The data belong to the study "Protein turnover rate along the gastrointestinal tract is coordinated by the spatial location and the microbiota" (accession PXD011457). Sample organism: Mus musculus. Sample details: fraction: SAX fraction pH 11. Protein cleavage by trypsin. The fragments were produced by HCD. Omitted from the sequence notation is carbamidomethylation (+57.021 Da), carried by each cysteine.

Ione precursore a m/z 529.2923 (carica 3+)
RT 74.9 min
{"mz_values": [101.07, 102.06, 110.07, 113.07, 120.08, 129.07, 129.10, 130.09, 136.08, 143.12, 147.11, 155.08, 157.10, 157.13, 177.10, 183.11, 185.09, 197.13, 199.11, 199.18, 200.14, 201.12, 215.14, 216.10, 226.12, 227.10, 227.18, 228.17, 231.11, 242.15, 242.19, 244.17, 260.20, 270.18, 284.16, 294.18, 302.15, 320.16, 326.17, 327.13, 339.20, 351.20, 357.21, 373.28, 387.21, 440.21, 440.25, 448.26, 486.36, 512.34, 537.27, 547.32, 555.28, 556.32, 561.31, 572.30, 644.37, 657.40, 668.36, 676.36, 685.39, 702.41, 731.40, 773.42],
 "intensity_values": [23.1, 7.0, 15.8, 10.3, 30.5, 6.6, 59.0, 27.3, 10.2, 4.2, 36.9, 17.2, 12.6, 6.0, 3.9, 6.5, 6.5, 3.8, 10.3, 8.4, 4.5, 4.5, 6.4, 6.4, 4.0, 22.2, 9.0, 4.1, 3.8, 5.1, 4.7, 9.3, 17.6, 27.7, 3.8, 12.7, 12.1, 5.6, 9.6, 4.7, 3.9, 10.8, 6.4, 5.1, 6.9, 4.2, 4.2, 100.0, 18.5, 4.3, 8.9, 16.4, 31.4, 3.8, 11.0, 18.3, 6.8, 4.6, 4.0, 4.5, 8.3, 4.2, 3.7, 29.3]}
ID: KVETNLQPEVPGFK
Reliability: confident
Modifications: none | Molecular formula: C72H116N18O22 | Precursor error: +2.5 ppm | Intensity explained: 67% | Cleavages seen: 11 of 13 | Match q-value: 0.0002 | Protein: Nucleolar protein 11 (Nol11, Q8BJW5) | Neutral mass: 1584.855 Da | Residues the ladder does not order: K1-V2, T4-N5
Fragment ions: y(4) at 448.26; y(1)-H2O at 129.10; y(1) at 147.11; b(5)-NH3 at 555.28; Imm-F at 120.08; y(7) at 773.42; y(1)-NH3 at 130.09; Imm-Q at 101.07; internal PE at 227.10; b(5) at 572.30; internal PG at 155.08; y(5) at 547.32; y(2) at 294.18; internal PGF at 302.15; y(3) at 351.20; internal PE-CO at 199.11; internal PEV at 326.17; b(6) at 685.39; Imm-E at 102.06; y(7) 2+ at 387.21; b(3) at 357.21; internal TN at 216.10; internal LQ at 242.15; a(6) at 657.40; y(6) at 676.36; b(4)-H2O at 440.25; b(2) at 228.17; internal QP at 226.12; b(6)-NH3 at 668.36; b(3)-H2O at 339.20; internal VP at 197.13